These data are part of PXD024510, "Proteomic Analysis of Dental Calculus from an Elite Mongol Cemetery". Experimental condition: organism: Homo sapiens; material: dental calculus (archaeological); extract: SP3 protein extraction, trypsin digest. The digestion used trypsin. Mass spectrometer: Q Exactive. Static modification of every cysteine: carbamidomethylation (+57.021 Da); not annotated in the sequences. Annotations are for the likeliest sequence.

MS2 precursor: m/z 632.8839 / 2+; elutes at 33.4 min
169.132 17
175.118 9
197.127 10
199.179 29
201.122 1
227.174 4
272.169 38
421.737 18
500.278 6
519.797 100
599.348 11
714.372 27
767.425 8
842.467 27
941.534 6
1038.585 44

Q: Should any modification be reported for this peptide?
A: No reportable modification.

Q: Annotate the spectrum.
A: {"y1": 175.118, "y2": 272.169, "y4": 500.278, "y5": 599.348, "y6": 714.372, "y7": 842.467, "y7^2": 421.737, "y8": 941.534, "y9": 1038.585, "y9^2": 519.797, "b2": 227.174, "a2": 199.179, "internal-PV-28": 169.132, "internal-PV": 197.127}

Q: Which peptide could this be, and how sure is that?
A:
- ILPVKDVVEPR, high